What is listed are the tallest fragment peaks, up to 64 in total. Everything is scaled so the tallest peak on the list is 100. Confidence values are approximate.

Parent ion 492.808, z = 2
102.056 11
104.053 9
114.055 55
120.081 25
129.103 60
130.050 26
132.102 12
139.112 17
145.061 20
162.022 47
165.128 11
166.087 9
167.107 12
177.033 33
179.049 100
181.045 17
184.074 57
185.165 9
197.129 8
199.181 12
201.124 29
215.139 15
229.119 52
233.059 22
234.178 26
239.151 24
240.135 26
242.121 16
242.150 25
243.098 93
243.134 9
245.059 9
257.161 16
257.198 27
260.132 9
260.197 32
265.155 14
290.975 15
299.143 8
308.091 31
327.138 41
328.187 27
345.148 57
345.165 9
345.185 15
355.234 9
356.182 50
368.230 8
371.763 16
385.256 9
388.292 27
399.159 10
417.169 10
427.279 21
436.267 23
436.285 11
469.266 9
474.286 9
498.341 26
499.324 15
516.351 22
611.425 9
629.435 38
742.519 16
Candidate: (ac)-AELIQKKL, probability 99%
Elemental formula: C45H81N11O13; Matched intensity: 32%; Bond coverage: 7 of 7; Organism: Mus musculus; Measured neutral mass: 983.601 Da; Residues whose order the peaks leave open: none
Labelled peaks:
243.098	b2
114.055	b1
356.182	b3
629.435	y5
260.197	y2
328.187	a3
388.292	y3
498.341	y4-H2O
516.351	y4
427.279	y7-H2O²⁺
371.763	y6²⁺
742.519	y6
499.324	y4-NH3
132.102	y1
436.285	y7²⁺
102.056	Imm-E
385.256	QKK internal
355.234	LIQ internal
469.266	b4

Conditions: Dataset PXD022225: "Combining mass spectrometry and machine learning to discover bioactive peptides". Taxon: Mus musculus. No protease was used to prepare these peptides. Acquired with HCD fragmentation.